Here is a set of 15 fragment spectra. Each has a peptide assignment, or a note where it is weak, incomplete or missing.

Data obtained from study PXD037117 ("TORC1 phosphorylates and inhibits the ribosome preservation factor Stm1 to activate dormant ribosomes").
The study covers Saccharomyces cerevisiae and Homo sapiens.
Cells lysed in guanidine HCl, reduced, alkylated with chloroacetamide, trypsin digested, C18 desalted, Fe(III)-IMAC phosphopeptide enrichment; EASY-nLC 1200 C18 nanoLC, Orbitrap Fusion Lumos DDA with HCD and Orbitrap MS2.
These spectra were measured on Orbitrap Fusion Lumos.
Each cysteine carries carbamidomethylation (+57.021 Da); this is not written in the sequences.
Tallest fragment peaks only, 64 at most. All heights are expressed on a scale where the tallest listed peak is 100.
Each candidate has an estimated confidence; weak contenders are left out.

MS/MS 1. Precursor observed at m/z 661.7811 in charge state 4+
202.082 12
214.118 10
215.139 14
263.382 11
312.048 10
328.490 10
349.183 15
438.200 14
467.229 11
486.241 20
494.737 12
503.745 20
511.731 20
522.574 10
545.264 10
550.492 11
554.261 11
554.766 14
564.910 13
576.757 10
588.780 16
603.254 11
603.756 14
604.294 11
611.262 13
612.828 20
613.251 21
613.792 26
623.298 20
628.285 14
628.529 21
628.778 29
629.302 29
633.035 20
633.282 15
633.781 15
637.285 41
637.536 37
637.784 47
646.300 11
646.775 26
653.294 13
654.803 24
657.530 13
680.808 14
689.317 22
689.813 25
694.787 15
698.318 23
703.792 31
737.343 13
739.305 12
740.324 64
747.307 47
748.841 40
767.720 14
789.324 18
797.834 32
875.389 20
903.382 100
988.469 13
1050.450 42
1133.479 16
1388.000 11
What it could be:
1. LTDHSGEYFTSNSTSS(+79.97)LNHHSSR (confidence 50%)
2. LTDHSGEYFTSNSTS(+79.97)SLNHHSSR (confidence 45%)
Too few site-determining ions to place the modification firmly.
Assignments for the first candidate:
202.082 12 internal-SN
214.118 10 ?
215.139 14 b2
263.382 11 ?
312.048 10 ?
328.490 10 ?
349.183 15 y3
438.200 14 ?
467.229 11 b4
486.241 20 y4
494.737 12 ?
503.745 20 y9-H3PO4++
511.731 20 ?
522.574 10 ?
545.264 10 ?
550.492 11 ?
554.261 11 b5
554.766 14 ?
564.910 13 ?
576.757 10 ?
588.780 16 ?
603.254 11 y10++
603.756 14 y10++ isotope
604.294 11 ?
611.262 13 ?
612.828 20 ?
613.251 21 ?
613.792 26 ?
623.298 20 y5
628.285 14 ?
628.529 21 ?
628.778 29 ?
629.302 29 ?
633.035 20 ?
633.282 15 ?
633.781 15 ?
637.285 41 parent-H3PO4++++
637.536 37 parent-H3PO4++++ isotope
637.784 47 parent-H3PO4++++ 2nd isotope
646.300 11 ?
646.775 26 y11++
653.294 13 ?
654.803 24 y12-H3PO4++
657.530 13 parent-NH3++++
680.808 14 ?
689.317 22 ?
689.813 25 ?
694.787 15 y12-H2O++
698.318 23 y13-H3PO4++
703.792 31 y12++
737.343 13 y6
739.305 12 ?
740.324 64 b7
747.307 47 y13++
748.841 40 y14-H3PO4++
767.720 14 ?
789.324 18 y14-NH3++
797.834 32 y14++
875.389 20 a8
903.382 100 b8
988.469 13 ?
1050.450 42 b9
1133.479 16 b10-H2O
1388.000 11 ?

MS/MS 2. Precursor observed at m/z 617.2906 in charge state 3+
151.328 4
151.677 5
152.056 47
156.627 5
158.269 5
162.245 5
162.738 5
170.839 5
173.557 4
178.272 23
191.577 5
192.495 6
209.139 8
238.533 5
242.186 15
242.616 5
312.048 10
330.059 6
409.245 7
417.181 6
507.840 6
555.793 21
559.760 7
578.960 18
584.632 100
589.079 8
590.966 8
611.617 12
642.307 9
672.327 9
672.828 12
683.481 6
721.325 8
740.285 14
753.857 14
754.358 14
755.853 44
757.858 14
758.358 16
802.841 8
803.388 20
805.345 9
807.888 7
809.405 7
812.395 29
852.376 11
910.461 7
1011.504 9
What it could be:
1. KIS(+79.97)ESDVTTERDYVK (confidence 55%)
2. KISES(+79.97)DVTTERDYVK (confidence 45%)
Too few site-determining ions to place the modification firmly.
Assignments for the first candidate:
151.328 4 ?
151.677 5 ?
152.056 47 ?
156.627 5 ?
158.269 5 ?
162.245 5 ?
162.738 5 ?
170.839 5 ?
173.557 4 ?
178.272 23 ?
191.577 5 ?
192.495 6 ?
209.139 8 ?
238.533 5 ?
242.186 15 b2
242.616 5 ?
312.048 10 ?
330.059 6 ?
409.245 7 y3
417.181 6 ?
507.840 6 ?
555.793 21 y9++
559.760 7 ?
578.960 18 ?
584.632 100 parent-H3PO4+++
589.079 8 ?
590.966 8 ?
611.617 12 parent-NH3+++
642.307 9 b6-H3PO4
672.327 9 b12-H3PO4++
672.828 12 b12-H3PO4++ isotope
683.481 6 ?
721.325 8 b12++
740.285 14 b6
753.857 14 b13-H3PO4++
754.358 14 b13-H3PO4++ isotope
755.853 44 y13-H3PO4++
757.858 14 ?
758.358 16 ?
802.841 8 b13++
803.388 20 b14-H3PO4++
805.345 9 ?
807.888 7 ?
809.405 7 y6
812.395 29 y14-H3PO4++
852.376 11 b14++
910.461 7 y7
1011.504 9 y8

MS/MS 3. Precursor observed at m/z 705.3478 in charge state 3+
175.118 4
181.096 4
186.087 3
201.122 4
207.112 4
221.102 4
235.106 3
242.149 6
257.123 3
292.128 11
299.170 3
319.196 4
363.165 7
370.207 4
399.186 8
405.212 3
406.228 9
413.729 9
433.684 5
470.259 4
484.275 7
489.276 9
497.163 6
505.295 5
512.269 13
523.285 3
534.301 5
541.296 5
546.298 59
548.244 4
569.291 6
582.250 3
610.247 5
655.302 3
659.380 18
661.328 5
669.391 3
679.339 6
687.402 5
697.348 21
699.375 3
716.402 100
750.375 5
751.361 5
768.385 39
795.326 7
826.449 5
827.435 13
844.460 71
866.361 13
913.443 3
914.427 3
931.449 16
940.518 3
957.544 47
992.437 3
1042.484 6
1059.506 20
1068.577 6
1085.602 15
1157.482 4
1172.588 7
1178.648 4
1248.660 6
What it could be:
1. IST(+79.97)DIGQAYQLQGLGSNLR (confidence 70%)
2. IS(+79.97)TDIGQAYQLQGLGSNLR (confidence 30%)
Too few site-determining ions to place the modification firmly.
Assignments for the first candidate:
175.118 4 y1
181.096 4 ?
186.087 3 internal-GQ
201.122 4 b2
207.112 4 internal-AY-CO
221.102 4 ?
235.106 3 internal-AY
242.149 6 internal-QL
257.123 3 internal-GQA
292.128 11 internal-YQ
299.170 3 internal-IGQ
319.196 4 ?
363.165 7 internal-QAY
370.207 4 internal-QLQ
399.186 8 b4-H3PO4
405.212 3 internal-YQL
406.228 9 ?
413.729 9 y8-H2O++
433.684 5 ?
470.259 4 ?
484.275 7 ?
489.276 9 y4
497.163 6 b4
505.295 5 ?
512.269 13 b5-H3PO4
523.285 3 ?
534.301 5 y10-H2O++
541.296 5 ?
546.298 59 y5
548.244 4 ?
569.291 6 b6-H3PO4
582.250 3 a5
610.247 5 b5
655.302 3 ?
659.380 18 y6
661.328 5 ?
669.391 3 ?
679.339 6 ?
687.402 5 ?
697.348 21 b7-H3PO4
699.375 3 y7-NH3
716.402 100 y7
750.375 5 ?
751.361 5 ?
768.385 39 b8-H3PO4
795.326 7 b7
826.449 5 y8-H2O
827.435 13 y8-NH3
844.460 71 y8
866.361 13 b8
913.443 3 ?
914.427 3 ?
931.449 16 b9-H3PO4
940.518 3 y9-NH3
957.544 47 y9
992.437 3 ?
1042.484 6 ?
1059.506 20 b10-H3PO4
1068.577 6 y10-NH3
1085.602 15 y10
1157.482 4 b10
1172.588 7 b11-H3PO4
1178.648 4 ?
1248.660 6 y11

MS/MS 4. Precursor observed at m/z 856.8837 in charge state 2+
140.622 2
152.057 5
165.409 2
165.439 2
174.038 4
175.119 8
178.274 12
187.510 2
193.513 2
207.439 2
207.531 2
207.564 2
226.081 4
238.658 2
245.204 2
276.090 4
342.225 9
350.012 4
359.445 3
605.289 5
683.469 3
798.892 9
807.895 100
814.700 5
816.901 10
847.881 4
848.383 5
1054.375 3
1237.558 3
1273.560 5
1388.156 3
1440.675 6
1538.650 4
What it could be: not identified

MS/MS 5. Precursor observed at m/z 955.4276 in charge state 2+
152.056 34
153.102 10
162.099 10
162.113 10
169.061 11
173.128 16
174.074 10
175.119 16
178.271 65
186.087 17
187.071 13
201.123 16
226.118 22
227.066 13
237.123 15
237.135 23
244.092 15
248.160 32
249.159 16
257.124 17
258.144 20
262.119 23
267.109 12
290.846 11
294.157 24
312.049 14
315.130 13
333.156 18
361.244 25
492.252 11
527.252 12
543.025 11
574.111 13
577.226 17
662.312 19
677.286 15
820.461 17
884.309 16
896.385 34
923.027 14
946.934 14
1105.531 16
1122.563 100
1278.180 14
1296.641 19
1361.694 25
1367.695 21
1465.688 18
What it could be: no confident match

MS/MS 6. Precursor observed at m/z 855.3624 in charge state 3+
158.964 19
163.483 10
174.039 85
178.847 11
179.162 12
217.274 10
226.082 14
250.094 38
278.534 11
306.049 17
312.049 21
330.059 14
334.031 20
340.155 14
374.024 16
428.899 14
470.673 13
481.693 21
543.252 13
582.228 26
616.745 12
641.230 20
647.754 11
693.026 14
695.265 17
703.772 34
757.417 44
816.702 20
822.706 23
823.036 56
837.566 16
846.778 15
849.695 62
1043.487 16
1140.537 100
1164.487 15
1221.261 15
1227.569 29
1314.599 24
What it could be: unknown

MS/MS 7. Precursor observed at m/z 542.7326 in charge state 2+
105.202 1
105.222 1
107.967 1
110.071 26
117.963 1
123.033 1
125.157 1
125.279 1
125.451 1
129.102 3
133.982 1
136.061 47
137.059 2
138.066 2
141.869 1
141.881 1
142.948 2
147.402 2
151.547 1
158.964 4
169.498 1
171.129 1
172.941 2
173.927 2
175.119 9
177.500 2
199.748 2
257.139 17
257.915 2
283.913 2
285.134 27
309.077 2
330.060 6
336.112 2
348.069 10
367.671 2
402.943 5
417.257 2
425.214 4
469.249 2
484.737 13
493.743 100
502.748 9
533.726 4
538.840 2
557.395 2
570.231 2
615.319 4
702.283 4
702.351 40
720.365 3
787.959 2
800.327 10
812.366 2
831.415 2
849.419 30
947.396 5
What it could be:
1. HFSES(+79.97)NKR (confidence 70%)
2. HFS(+79.97)ESNKR (confidence 25%)
Too few site-determining ions to place the modification firmly.
Assignments for the first candidate:
105.202 1 ?
105.222 1 ?
107.967 1 ?
110.071 26 imm(H)
117.963 1 ?
123.033 1 ?
125.157 1 ?
125.279 1 ?
125.451 1 ?
129.102 3 ?
133.982 1 ?
136.061 47 ?
137.059 2 ?
138.066 2 ?
141.869 1 ?
141.881 1 ?
142.948 2 ?
147.402 2 ?
151.547 1 ?
158.964 4 ?
169.498 1 ?
171.129 1 ?
172.941 2 ?
173.927 2 ?
175.119 9 y1
177.500 2 ?
199.748 2 ?
257.139 17 a2
257.915 2 ?
283.913 2 ?
285.134 27 b2
309.077 2 ?
330.060 6 ?
336.112 2 ?
348.069 10 ?
367.671 2 ?
402.943 5 ?
417.257 2 y3
425.214 4 y7-H3PO4++
469.249 2 ?
484.737 13 ?
493.743 100 parent-H3PO4++
502.748 9 ?
533.726 4 parent-H2O++
538.840 2 ?
557.395 2 ?
570.231 2 b5-H3PO4
615.319 4 y5-H3PO4
702.283 4 ?
702.351 40 y6-H3PO4
720.365 3 ?
787.959 2 ?
800.327 10 y6
812.366 2 b7-H3PO4
831.415 2 ?
849.419 30 y7-H3PO4
947.396 5 y7

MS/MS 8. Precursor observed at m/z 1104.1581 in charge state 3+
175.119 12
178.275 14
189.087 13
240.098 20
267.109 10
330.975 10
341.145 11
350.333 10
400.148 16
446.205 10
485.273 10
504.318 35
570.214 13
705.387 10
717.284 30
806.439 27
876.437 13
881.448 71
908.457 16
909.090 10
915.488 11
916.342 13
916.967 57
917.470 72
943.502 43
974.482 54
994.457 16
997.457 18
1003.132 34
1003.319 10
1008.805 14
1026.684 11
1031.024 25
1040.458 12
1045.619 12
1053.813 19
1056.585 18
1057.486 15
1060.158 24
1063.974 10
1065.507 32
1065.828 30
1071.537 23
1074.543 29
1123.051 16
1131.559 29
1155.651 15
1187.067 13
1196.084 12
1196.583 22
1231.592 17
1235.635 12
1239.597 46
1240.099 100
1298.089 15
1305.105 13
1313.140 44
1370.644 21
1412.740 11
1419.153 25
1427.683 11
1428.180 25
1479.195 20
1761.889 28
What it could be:
1. STS(+79.97)TNDFSENSLDAPHDQEVIHTSNPFLK (confidence 60%)
2. STST(+79.97)NDFSENSLDAPHDQEVIHTSNPFLK (confidence 15%)
3. S(+79.97)TSTNDFSENSLDAPHDQEVIHTSNPFLK (confidence 15%)
4. ST(+79.97)STNDFSENSLDAPHDQEVIHTSNPFLK (confidence 5%)
Too few site-determining ions to place the modification firmly.
Assignments for the first candidate:
175.119 12 ?
178.275 14 ?
189.087 13 b2
240.098 20 ?
267.109 10 ?
330.975 10 ?
341.145 11 ?
350.333 10 ?
400.148 16 ?
446.205 10 internal-SNPF
485.273 10 ?
504.318 35 y4
570.214 13 ?
705.387 10 y6
717.284 30 ?
806.439 27 y7
876.437 13 ?
881.448 71 y15++
908.457 16 y16-NH3++
909.090 10 ?
915.488 11 ?
916.342 13 ?
916.967 57 y16++
917.470 72 y16++ isotope
943.502 43 y8
974.482 54 y17++
994.457 16 ?
997.457 18 ?
1003.132 34 ?
1003.319 10 ?
1008.805 14 ?
1026.684 11 ?
1031.024 25 y18++
1040.458 12 ?
1045.619 12 ?
1053.813 19 ?
1056.585 18 y9
1057.486 15 ?
1060.158 24 ?
1063.974 10 ?
1065.507 32 ?
1065.828 30 ?
1071.537 23 ?
1074.543 29 y19++
1123.051 16 y20-NH3++
1131.559 29 y20++
1155.651 15 y10
1187.067 13 y21-H2O++
1196.084 12 y21++
1196.583 22 y21++ isotope
1231.592 17 ?
1235.635 12 ?
1239.597 46 y22++
1240.099 100 y22++ isotope
1298.089 15 ?
1305.105 13 ?
1313.140 44 y23++
1370.644 21 y24++
1412.740 11 y12
1419.153 25 y25-NH3++
1427.683 11 ?
1428.180 25 ?
1479.195 20 ?
1761.889 28 y15

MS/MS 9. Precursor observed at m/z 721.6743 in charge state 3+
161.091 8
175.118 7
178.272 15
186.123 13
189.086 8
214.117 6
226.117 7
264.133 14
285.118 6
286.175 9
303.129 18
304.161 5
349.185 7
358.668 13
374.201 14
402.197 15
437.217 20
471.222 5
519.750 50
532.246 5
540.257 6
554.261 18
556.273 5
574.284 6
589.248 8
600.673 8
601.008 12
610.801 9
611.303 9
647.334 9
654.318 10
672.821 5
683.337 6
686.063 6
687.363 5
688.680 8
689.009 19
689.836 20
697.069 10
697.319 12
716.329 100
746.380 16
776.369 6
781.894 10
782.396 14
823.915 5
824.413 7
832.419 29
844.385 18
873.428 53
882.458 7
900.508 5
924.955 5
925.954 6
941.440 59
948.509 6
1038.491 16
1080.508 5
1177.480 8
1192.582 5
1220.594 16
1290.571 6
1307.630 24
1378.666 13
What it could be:
1. TSNVTALASLS(+79.97)PPQPSNNER (confidence 98%)
Assignments:
161.091 8 a2
175.118 7 y1
178.272 15 ?
186.123 13 internal-NV-CO
189.086 8 b2
214.117 6 internal-NV
226.117 7 internal-PQ
264.133 14 ?
285.118 6 b3-H2O
286.175 9 internal-TAL
303.129 18 b3
304.161 5 y2
349.185 7 ?
358.668 13 y6++
374.201 14 a4
402.197 15 b4
437.217 20 ?
471.222 5 y8++
519.750 50 y9++
532.246 5 y4
540.257 6 ?
554.261 18 y10-H3PO4++
556.273 5 b6-H2O
574.284 6 b6
589.248 8 ?
600.673 8 ?
601.008 12 ?
610.801 9 y11-H3PO4++
611.303 9 y11-H3PO4++ isotope
647.334 9 ?
654.318 10 y12-H3PO4++
672.821 5 ?
683.337 6 ?
686.063 6 ?
687.363 5 b7
688.680 8 ?
689.009 19 parent-H3PO4+++
689.836 20 y13-H3PO4++
697.069 10 ?
697.319 12 ?
716.329 100 y6
746.380 16 y14-H3PO4++
776.369 6 ?
781.894 10 y15-H3PO4++
782.396 14 y15-H3PO4++ isotope
823.915 5 ?
824.413 7 ?
832.419 29 y16-H3PO4++
844.385 18 y7
873.428 53 ?
882.458 7 ?
900.508 5 ?
924.955 5 ?
925.954 6 ?
941.440 59 y8
948.509 6 ?
1038.491 16 y9
1080.508 5 ?
1177.480 8 ?
1192.582 5 ?
1220.594 16 y11-H3PO4
1290.571 6 ?
1307.630 24 y12-H3PO4
1378.666 13 y13-H3PO4

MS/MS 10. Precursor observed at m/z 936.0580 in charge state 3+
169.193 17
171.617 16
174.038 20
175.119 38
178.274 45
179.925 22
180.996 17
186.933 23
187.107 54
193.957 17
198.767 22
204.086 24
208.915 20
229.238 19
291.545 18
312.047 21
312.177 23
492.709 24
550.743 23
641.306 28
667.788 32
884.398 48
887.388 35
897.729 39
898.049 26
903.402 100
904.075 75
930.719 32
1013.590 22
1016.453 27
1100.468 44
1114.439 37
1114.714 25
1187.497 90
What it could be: unassigned

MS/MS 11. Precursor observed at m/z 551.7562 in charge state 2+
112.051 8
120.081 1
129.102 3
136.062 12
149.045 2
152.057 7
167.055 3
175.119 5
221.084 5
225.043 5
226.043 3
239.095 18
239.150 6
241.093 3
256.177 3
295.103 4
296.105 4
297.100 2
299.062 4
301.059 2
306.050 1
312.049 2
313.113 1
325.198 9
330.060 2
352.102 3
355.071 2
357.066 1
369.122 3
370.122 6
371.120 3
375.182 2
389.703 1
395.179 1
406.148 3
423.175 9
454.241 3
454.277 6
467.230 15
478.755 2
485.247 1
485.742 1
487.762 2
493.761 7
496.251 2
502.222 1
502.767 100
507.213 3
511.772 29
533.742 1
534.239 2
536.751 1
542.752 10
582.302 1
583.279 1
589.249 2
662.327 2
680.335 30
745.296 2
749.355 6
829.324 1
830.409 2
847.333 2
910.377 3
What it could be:
1. VRS(+79.97)PSSSFR (confidence 99%)
Assignments:
112.051 8 ?
120.081 1 imm(F)
129.102 3 ?
136.062 12 ?
149.045 2 ?
152.057 7 ?
167.055 3 ?
175.119 5 y1
221.084 5 ?
225.043 5 ?
226.043 3 ?
239.095 18 ?
239.150 6 b2-NH3
241.093 3 ?
256.177 3 b2
295.103 4 ?
296.105 4 ?
297.100 2 ?
299.062 4 ?
301.059 2 ?
306.050 1 ?
312.049 2 ?
313.113 1 ?
325.198 9 b3-H3PO4
330.060 2 ?
352.102 3 ?
355.071 2 ?
357.066 1 ?
369.122 3 ?
370.122 6 ?
371.120 3 ?
375.182 2 y7-H3PO4++
389.703 1 ?
395.179 1 a3
406.148 3 b3-NH3
423.175 9 b3
454.241 3 ?
454.277 6 ?
467.230 15 ?
478.755 2 ?
485.247 1 ?
485.742 1 ?
487.762 2 ?
493.761 7 ?
496.251 2 y4
502.222 1 y8++
502.767 100 parent-H3PO4++
507.213 3 ?
511.772 29 ?
533.742 1 ?
534.239 2 ?
536.751 1 ?
542.752 10 parent-H2O++
582.302 1 ?
583.279 1 y5
589.249 2 b5-H2O
662.327 2 y6-H2O
680.335 30 y6
745.296 2 ?
749.355 6 y7-H3PO4
829.324 1 y7-H2O
830.409 2 b8-H3PO4
847.333 2 y7
910.377 3 b8-H2O

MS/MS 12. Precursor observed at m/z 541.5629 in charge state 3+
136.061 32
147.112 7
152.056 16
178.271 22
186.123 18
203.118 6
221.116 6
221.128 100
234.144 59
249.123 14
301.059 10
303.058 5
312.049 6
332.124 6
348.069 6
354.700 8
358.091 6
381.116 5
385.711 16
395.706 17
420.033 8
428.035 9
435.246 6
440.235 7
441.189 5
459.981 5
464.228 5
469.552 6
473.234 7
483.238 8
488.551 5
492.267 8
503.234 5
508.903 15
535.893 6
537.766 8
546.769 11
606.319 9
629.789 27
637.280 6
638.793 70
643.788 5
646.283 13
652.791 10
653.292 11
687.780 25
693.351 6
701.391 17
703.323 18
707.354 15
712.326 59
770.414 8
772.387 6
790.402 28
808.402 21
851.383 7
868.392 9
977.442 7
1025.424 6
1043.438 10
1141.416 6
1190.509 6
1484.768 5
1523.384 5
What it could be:
1. TFS(+79.97)DFHTTEKDSK (confidence 65%)
2. TFSDFHT(+79.97)TEKDSK (confidence 30%)
Too few site-determining ions to place the modification firmly.
Assignments for the first candidate:
136.061 32 ?
147.112 7 y1
152.056 16 ?
178.271 22 ?
186.123 18 ?
203.118 6 ?
221.116 6 ?
221.128 100 a2
234.144 59 y2
249.123 14 b2
301.059 10 ?
303.058 5 ?
312.049 6 ?
332.124 6 ?
348.069 6 ?
354.700 8 ?
358.091 6 ?
381.116 5 ?
385.711 16 ?
395.706 17 ?
420.033 8 ?
428.035 9 ?
435.246 6 ?
440.235 7 ?
441.189 5 ?
459.981 5 ?
464.228 5 y8-H2O++
469.552 6 ?
473.234 7 y8++
483.238 8 ?
488.551 5 ?
492.267 8 ?
503.234 5 ?
508.903 15 parent-H3PO4+++
535.893 6 ?
537.766 8 y9-H2O++
546.769 11 y9++
606.319 9 ?
629.789 27 ?
637.280 6 ?
638.793 70 y11-H3PO4++
643.788 5 ?
646.283 13 b11-H3PO4++
652.791 10 ?
653.292 11 ?
687.780 25 y11++
693.351 6 ?
701.391 17 ?
703.323 18 ?
707.354 15 y6
712.326 59 y12-H3PO4++
770.414 8 ?
772.387 6 ?
790.402 28 ?
808.402 21 y7
851.383 7 ?
868.392 9 ?
977.442 7 ?
1025.424 6 ?
1043.438 10 ?
1141.416 6 ?
1190.509 6 ?
1484.768 5 ?
1523.384 5 ?

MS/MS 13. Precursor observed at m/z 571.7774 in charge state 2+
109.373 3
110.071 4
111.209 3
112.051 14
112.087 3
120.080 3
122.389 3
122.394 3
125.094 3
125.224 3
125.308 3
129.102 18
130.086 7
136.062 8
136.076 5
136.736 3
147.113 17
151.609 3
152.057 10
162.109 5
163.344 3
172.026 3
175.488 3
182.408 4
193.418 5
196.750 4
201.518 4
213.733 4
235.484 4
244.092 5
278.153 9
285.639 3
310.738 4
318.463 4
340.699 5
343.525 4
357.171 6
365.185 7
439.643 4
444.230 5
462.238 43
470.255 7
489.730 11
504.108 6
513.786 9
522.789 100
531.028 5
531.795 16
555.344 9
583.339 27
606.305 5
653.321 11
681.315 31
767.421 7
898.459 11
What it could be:
1. RMS(+79.97)LIPSMK (confidence 99%)
Assignments:
109.373 3 ?
110.071 4 ?
111.209 3 ?
112.051 14 ?
112.087 3 imm(R-NH3)
120.080 3 ?
122.389 3 ?
122.394 3 ?
125.094 3 ?
125.224 3 ?
125.308 3 ?
129.102 18 y1-H2O
130.086 7 y1-NH3
136.062 8 ?
136.076 5 ?
136.736 3 ?
147.113 17 y1
151.609 3 ?
152.057 10 ?
162.109 5 ?
163.344 3 ?
172.026 3 ?
175.488 3 ?
182.408 4 ?
193.418 5 ?
196.750 4 ?
201.518 4 ?
213.733 4 ?
235.484 4 ?
244.092 5 ?
278.153 9 y2
285.639 3 ?
310.738 4 ?
318.463 4 ?
340.699 5 b6-H3PO4++
343.525 4 ?
357.171 6 b3-H3PO4
365.185 7 y3
439.643 4 ?
444.230 5 y4-H2O
462.238 43 y4
470.255 7 b4-H3PO4
489.730 11 ?
504.108 6 ?
513.786 9 ?
522.789 100 parent-H3PO4++
531.028 5 ?
531.795 16 ?
555.344 9 ?
583.339 27 b5-H3PO4
606.305 5 ?
653.321 11 a5
681.315 31 b5
767.421 7 b7-H3PO4
898.459 11 b8-H3PO4

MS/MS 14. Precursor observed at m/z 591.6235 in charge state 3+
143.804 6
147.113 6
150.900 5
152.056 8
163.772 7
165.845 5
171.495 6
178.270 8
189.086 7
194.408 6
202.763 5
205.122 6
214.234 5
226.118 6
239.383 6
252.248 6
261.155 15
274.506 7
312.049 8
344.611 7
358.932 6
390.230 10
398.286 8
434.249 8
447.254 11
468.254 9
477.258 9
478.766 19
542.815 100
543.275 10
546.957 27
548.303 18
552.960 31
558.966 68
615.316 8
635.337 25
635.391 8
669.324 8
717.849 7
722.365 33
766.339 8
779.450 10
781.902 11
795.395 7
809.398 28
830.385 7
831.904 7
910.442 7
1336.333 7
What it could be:
1. LKRPAS(+79.97)SGSSSSTSVNK (confidence 50%)
2. LKRPASS(+79.97)GSSSSTSVNK (confidence 45%)
Too few site-determining ions to place the modification firmly.
Assignments for the first candidate:
143.804 6 ?
147.113 6 y1
150.900 5 ?
152.056 8 ?
163.772 7 ?
165.845 5 ?
171.495 6 ?
178.270 8 ?
189.086 7 internal-ST
194.408 6 ?
202.763 5 ?
205.122 6 ?
214.234 5 ?
226.118 6 ?
239.383 6 ?
252.248 6 ?
261.155 15 y2
274.506 7 ?
312.049 8 ?
344.611 7 ?
358.932 6 ?
390.230 10 b8-H3PO4++
398.286 8 b3
434.249 8 ?
447.254 11 y4
468.254 9 ?
477.258 9 b10-H3PO4++
478.766 19 ?
542.815 100 ?
543.275 10 ?
546.957 27 ?
548.303 18 y5
552.960 31 ?
558.966 68 parent-H3PO4+++
615.316 8 ?
635.337 25 y6
635.391 8 b6-H3PO4
669.324 8 ?
717.849 7 ?
722.365 33 y7
766.339 8 y15++
779.450 10 b8-H3PO4
781.902 11 ?
795.395 7 ?
809.398 28 y8
830.385 7 y16++
831.904 7 ?
910.442 7 ?
1336.333 7 ?

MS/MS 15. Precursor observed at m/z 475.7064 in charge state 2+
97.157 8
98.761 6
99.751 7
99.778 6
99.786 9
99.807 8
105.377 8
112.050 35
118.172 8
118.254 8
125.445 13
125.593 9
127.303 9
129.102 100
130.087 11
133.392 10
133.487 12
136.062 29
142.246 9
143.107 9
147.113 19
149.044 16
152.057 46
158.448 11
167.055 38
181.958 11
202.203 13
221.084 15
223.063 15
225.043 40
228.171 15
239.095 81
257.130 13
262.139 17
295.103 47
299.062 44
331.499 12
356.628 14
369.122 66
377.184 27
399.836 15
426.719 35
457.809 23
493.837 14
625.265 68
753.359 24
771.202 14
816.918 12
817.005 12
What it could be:
1. VKS(+79.97)YMDK (confidence 99%)
Assignments:
97.157 8 ?
98.761 6 ?
99.751 7 ?
99.778 6 ?
99.786 9 ?
99.807 8 ?
105.377 8 ?
112.050 35 ?
118.172 8 ?
118.254 8 ?
125.445 13 ?
125.593 9 ?
127.303 9 ?
129.102 100 y1-H2O
130.087 11 y1-NH3
133.392 10 ?
133.487 12 ?
136.062 29 ?
142.246 9 ?
143.107 9 ?
147.113 19 y1
149.044 16 ?
152.057 46 ?
158.448 11 ?
167.055 38 ?
181.958 11 ?
202.203 13 ?
221.084 15 ?
223.063 15 ?
225.043 40 ?
228.171 15 b2
239.095 81 ?
257.130 13 ?
262.139 17 y2
295.103 47 ?
299.062 44 ?
331.499 12 ?
356.628 14 ?
369.122 66 ?
377.184 27 y6-H3PO4++
399.836 15 ?
426.719 35 parent-H3PO4++
457.809 23 ?
493.837 14 ?
625.265 68 y5-H3PO4
753.359 24 y6-H3PO4
771.202 14 ?
816.918 12 ?
817.005 12 ?